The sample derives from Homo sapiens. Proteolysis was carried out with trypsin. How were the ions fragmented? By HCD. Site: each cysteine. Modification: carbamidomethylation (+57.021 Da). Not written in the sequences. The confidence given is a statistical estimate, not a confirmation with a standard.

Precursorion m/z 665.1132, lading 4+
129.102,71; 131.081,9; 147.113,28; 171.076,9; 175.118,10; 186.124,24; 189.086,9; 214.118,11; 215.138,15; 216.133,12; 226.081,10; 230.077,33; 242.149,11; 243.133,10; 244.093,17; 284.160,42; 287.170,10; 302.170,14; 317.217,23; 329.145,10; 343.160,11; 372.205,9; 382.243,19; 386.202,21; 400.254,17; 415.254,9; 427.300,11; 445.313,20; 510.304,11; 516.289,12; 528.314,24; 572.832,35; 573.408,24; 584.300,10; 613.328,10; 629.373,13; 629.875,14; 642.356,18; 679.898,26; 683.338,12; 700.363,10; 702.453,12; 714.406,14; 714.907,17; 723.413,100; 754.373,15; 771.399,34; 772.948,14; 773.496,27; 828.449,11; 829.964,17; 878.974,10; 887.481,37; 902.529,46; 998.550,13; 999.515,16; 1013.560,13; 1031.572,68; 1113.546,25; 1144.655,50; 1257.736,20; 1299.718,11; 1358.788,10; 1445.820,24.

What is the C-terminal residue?
Lysine [K].

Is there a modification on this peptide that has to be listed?
No, none.

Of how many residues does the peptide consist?
A total of 24 residues.

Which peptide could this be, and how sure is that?
ASKLQNELDNVSTLLEEAEKKGIK
Probability: 99%

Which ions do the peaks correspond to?
723.413 y13^2
129.102 y1-H2O
1031.572 y9
1144.655 y10
902.529 y8
284.160 internal-STL-H2O
887.481 y16^2
572.832 y10^2
771.399 b7
230.077 internal-DN
147.113 y1
679.898 y12^2
1113.546 b10
528.314 b5
186.124 internal-KG
1445.820 y13
573.408 y5
317.217 y3
386.202 b7^2
445.313 y4
1257.736 y11
382.243 b4-H2O
642.356 b6
244.093 internal-NE
714.907 y13-H2O^2 13C
829.964 y15^2
400.254 b4
999.515 b9
754.373 b7-NH3
215.138 internal-TL
714.406 y13-H2O^2
629.875 y11^2 13C
302.170 internal-STL
772.948 y14^2
1013.560 y9-H2O
629.373 y11^2
216.133 internal-SK
702.453 y6
516.289 y9^2
427.300 y4-H2O
242.149 internal-LQ
343.160 internal-LDN
510.304 b5-H2O
214.118 internal-NV
1358.788 y12
329.145 internal-DNV
878.974 y16-NH3^2
243.133 internal-EL
226.081 internal-NE-H2O
287.170 b3
131.081 a2
189.086 internal-ST
415.254 internal-STLL
171.076 internal-ST-H2O

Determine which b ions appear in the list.
b3, b4, b5, b6, b7, b9 and b10.